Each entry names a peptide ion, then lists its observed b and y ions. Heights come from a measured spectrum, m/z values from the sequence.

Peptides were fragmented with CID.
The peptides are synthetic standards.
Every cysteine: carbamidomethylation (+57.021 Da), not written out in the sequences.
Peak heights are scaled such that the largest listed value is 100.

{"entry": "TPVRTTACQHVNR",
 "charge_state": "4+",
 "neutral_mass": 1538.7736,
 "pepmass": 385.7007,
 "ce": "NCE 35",
 "MZ": [145.085, 175.119, 199.108, 218.454, 227.642, 263.148, 278.166, 289.162, 295.477, 298.176, 327.178, 328.690, 329.159, 364.208, 388.230, 407.193, 414.876, 417.880, 442.711, 447.898, 454.277, 455.895, 480.249, 493.235, 525.289, 543.759, 555.325, 576.783, 626.317, 653.348, 656.373, 671.344, 683.338, 813.378, 884.416],
 "ab": [1, 1, 2, 1, 1, 1, 1, 1, 1, 1, 1, 1, 1, 1, 1, 1, 3, 1, 4, 37, 1, 1, 100, 1, 1, 1, 1, 1, 1, 1, 1, 1, 1, 1, 1],
 "ion": ["y2^2", "y1", "b2", "y5^3", "b4^2", "y4^2", "b5^2", "y2", "y7^3", "b3", "y5^2", "b6^2", "y8^3", "b7^2", "y3", "y6^2", "y10^3", "b11^3", "y7^2", "y11^3", "b4", "b12^3", "y12^3", "y8^2", "y4", "y9^2", "b5", "b10^2", "b11^2", "y5", "b6", "y11^2", "b12^2", "y6", "y7"]}

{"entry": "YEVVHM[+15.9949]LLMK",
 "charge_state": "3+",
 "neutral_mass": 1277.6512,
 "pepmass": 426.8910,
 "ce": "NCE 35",
 "MZ": [147.113, 196.122, 278.153, 293.113, 326.182, 388.176, 391.237, 392.182, 394.712, 444.246, 444.718, 491.250, 493.780, 504.321, 558.301, 628.309, 651.357, 775.344, 788.416, 887.484, 888.428, 1001.512],
 "ab": [4, 1, 1, 20, 3, 1, 4, 6, 19, 15, 15, 6, 100, 1, 32, 2, 4, 1, 2, 1, 1, 1],
 "ion": ["y1", "y3^2", "y2", "b2", "y5^2", "b6^2", "y3", "b3", "y6^2", "y7^2", "b7^2", "b4", "y8^2", "y4", "y9^2", "b5", "y5", "b6", "y6", "y7", "b7", "b8"]}

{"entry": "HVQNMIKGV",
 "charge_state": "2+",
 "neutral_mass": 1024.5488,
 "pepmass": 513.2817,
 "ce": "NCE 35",
 "MZ": [175.108, 237.135, 240.122, 274.167, 303.203, 305.642, 331.189, 362.184, 365.193, 395.218, 416.287, 426.231, 444.752, 454.742, 479.236, 547.327, 610.277, 661.370, 723.361, 789.429, 851.456, 888.497, 908.477],
 "ab": [5, 20, 1, 1, 30, 1, 1, 3, 2, 2, 6, 3, 2, 44, 7, 1, 19, 7, 100, 27, 13, 8, 1],
 "ion": ["y2", "b2", "b4^2", "y5^2", "y3", "b5^2", "y6^2", "b6^2", "b3", "y7^2", "y4", "b7^2", "y8^2", "b8^2", "b4", "y5", "b5", "y6", "b6", "y7", "b7", "y8", "b8"]}

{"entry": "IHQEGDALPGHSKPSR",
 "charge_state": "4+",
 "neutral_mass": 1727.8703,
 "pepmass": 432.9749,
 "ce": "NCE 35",
 "MZ": [131.579, 163.104, 175.119, 180.106, 190.108, 192.115, 237.801, 244.153, 251.150, 254.629, 262.151, 283.140, 287.669, 289.159, 326.854, 350.533, 356.198, 359.204, 376.172, 379.209, 384.709, 388.876, 407.883, 414.867, 433.236, 450.897, 457.565, 481.241, 487.299, 489.778, 489.916, 508.251, 539.269, 565.273, 574.331, 578.281, 582.810, 611.320, 680.300, 685.844, 711.390, 734.371, 751.337, 768.411, 808.400, 864.421, 865.464, 961.474, 978.548, 1018.495],
 "ab": [1, 1, 5, 2, 1, 1, 1, 1, 5, 3, 1, 8, 2, 77, 16, 23, 100, 36, 47, 11, 42, 7, 7, 18, 1, 1, 1, 2, 28, 48, 48, 10, 4, 5, 59, 1, 9, 2, 20, 1, 5, 5, 87, 4, 1, 10, 5, 1, 1, 1],
 "ion": ["y2^2", "y4^3", "y1", "y3^2", "b3^2", "y5^3", "y6^3", "y4^2", "b2", "b4^2", "y2", "b5^2", "y5^2", "y8^3", "y9^3", "y10^3", "y6^2", "y3", "b7^2", "b3", "y7^2", "y11^3", "y12^3", "b12^3", "y8^2", "y13^3", "b13^3", "b9^2", "y4", "y9^2", "b14^3", "b4", "y15^3", "b5", "y5", "b11^2", "y11^2", "y12^2", "b6", "b13^2", "y6", "b14^2", "b7", "y7", "y15^2", "b8", "y8", "b9", "y9", "b10"]}